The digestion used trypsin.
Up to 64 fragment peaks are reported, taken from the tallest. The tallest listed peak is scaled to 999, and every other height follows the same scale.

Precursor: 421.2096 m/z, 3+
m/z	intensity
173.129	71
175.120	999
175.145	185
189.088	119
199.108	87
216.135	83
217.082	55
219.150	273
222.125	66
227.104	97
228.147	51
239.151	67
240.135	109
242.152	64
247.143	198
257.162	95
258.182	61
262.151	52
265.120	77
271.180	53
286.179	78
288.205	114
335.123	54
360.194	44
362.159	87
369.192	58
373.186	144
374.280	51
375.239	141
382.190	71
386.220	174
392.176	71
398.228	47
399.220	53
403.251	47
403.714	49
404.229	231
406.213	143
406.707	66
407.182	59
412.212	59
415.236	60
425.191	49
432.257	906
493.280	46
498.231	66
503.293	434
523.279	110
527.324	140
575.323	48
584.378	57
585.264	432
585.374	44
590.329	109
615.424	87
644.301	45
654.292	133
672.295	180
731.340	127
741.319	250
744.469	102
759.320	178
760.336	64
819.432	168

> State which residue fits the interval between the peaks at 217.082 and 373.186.
The spacing comes out at 156.104. That corresponds to arginine (R), residue mass 156.101.

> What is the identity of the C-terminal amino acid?
The residue is arginine (R).

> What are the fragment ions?
* 175.120 = y1 +R
* 288.205 = y2 +I
* 375.239 = y3 +S
* 432.257 = y4 +G
* 503.293 = y5 +A
* 590.329 = y6 +S
* 523.279 = y10 2+
* 217.082 = b2 +SE
* 373.186 = b3 +R
* 585.264 = b5 +PD
* 672.295 = b6 +S
* 759.320 = b7 +S
* 271.180 = y2-NH3
* 415.236 = y4-NH3
* 227.104 = b4-NH3 2+
* 654.292 = b6-H2O
* 741.319 = b7-H2O
* 189.088 = a2
* 644.301 = a6
* 369.192 = int(RPD)
* 498.231 = int(ERPD)

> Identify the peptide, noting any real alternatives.
SERPDSSAGSIR - confident, 99%

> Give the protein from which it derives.
ATPase inhibitor, mitochondrial (ATP5IF1, M3YVR5, Mustela putorius), residues 27 to 38.

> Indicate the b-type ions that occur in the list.
b2, b3, b5, b6 and b7.